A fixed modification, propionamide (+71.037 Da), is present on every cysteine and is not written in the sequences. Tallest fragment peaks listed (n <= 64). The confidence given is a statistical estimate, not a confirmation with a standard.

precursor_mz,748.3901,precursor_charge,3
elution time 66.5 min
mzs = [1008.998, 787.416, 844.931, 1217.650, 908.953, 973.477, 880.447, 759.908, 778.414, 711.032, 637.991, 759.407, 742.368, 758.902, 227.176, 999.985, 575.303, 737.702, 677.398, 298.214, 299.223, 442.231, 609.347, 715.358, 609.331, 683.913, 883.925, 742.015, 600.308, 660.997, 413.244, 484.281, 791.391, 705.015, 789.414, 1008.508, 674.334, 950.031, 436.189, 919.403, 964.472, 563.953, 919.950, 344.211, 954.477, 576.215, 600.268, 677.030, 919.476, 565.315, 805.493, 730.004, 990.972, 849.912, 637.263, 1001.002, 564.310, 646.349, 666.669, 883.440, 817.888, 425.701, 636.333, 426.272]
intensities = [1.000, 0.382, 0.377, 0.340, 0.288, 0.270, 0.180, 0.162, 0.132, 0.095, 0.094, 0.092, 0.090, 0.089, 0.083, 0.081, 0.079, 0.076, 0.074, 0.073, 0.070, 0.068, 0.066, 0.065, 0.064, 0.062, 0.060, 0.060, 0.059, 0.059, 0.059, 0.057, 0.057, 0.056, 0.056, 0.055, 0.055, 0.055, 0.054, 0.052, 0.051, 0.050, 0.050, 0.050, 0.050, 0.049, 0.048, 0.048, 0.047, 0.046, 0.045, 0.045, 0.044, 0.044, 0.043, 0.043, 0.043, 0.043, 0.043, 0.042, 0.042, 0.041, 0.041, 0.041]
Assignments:
y4	564.310
y5 +I	677.398
y6 +K	805.493
y10	1217.650
y10^2	609.331
y13^2 +PTT	758.902
y14^2 +G	787.416
y15^2 +N(deam)	844.931
y16^2 +A	880.447
y17^2 +G	908.953
y18^2 +E	973.477
y19^2 +A	1008.998
b2 +II	227.176
b3 +A	298.214
b5 +EG	484.281
y14-H2O^2	778.414
y18-H2O^2	964.472
y19-H2O^2	999.985
b11-H2O	1008.508
y13^2 iso1	759.407
y13^2 iso2	759.908
Candidates, best first:
1. IIAEGAN(deam)GPTTPEADKIFLER (99%)
Molecular formula: C99H159N25O34 | Theoretical neutral mass: 2242.1481 Da | Bond coverage: 11 of 20 | Neutral mass: 2242.148 Da | Stretches of unproven order: P9-T11, P12-D15, F18-R21

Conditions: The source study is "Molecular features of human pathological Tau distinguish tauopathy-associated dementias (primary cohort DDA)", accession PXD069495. organism=Homo sapiens. Pathological Tau was isolated from post-mortem brains of people with different tauopathies (Alzheimer disease, familial AD, chronic traumatic encephalopathy, corticobasal degeneration, Pick's disease, progressive supranuclear palsy, dementia with Lewy bodies) and healthy controls to map disease-specific post-translational modifications. This subset holds data-dependent acquisition runs of sarkosyl-insoluble Tau fractions from Alzheimer disease and chronic traumatic encephalopathy cases. Sample conditions: material: cerebral cortex; clinical group: Alzheimer disease; extract: sarkosyl-insoluble fraction. Proteins were proteolysed with trypsin. MS/MS acquired on timsTOF Pro.